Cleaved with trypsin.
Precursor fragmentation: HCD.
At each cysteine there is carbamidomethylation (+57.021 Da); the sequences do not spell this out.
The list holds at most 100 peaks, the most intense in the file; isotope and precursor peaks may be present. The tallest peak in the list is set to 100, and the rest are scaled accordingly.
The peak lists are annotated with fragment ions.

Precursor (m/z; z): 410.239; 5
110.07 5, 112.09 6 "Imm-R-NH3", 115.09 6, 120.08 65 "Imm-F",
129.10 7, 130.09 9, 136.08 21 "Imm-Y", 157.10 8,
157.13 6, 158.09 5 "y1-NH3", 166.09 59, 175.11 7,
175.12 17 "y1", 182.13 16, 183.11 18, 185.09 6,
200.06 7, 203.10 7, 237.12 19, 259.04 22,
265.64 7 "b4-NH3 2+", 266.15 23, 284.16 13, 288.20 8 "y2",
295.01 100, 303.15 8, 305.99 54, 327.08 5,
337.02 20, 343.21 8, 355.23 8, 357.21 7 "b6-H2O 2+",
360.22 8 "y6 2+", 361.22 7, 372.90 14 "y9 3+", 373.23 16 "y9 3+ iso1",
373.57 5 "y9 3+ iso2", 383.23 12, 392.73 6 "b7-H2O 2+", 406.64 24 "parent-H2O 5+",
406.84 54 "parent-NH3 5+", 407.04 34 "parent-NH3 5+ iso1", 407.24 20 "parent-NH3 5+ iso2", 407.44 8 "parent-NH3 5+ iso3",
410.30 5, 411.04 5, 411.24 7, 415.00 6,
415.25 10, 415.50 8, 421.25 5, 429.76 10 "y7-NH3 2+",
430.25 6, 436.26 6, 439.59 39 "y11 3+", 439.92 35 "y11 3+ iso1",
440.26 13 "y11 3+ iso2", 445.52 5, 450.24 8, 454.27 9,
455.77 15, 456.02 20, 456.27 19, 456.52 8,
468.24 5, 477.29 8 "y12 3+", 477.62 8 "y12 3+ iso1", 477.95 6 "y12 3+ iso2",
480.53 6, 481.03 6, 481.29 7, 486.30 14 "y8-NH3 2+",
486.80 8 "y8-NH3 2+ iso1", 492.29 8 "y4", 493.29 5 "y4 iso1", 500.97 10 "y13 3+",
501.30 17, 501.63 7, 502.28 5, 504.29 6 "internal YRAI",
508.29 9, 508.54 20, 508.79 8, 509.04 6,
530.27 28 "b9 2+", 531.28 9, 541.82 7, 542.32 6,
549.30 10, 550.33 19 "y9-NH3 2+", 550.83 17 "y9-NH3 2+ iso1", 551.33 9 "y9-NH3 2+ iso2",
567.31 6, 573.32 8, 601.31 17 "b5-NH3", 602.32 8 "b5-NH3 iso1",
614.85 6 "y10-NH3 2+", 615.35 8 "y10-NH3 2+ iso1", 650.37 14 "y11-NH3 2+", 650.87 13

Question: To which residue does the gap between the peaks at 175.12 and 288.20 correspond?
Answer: Peak-to-peak difference 113.08; matches leucine or isoleucine (L/I), residue mass 113.08.

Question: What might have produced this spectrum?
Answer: QVYRAIAEQLRARGFLR
Match confidence: good, 95%

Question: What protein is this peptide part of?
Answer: Zinc finger and SCAN domain-containing protein 20 (ZSCAN20, P17040), residues 355 to 371.